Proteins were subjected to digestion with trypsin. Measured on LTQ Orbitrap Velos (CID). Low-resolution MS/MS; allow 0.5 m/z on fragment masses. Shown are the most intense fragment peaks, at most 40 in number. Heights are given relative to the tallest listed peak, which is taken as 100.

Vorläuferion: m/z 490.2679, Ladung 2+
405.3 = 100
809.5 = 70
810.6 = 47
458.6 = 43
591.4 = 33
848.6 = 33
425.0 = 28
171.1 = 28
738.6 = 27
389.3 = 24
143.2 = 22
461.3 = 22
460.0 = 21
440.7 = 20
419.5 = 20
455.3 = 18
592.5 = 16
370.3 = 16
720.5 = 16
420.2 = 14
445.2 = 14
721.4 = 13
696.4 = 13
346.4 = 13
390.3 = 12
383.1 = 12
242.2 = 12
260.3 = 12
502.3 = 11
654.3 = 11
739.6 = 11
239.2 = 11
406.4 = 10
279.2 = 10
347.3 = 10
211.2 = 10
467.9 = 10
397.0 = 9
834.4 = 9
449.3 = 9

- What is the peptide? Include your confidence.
  AVAM[Oxidation]LW[Dioxidation]KL, probability 0.90

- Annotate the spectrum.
  y2: 260.3
y4: 591.4
y5: 738.6
y6: 809.5
y6(2+): 405.3
b2: 171.1
b3: 242.2
b4: 389.3
b5: 502.3
b6: 720.5
b7: 848.6
b7(2+): 425.0
y3-NH3: 461.3
a2: 143.2
y4 iso1: 592.5
y5 iso1: 739.6
y6 iso1: 810.6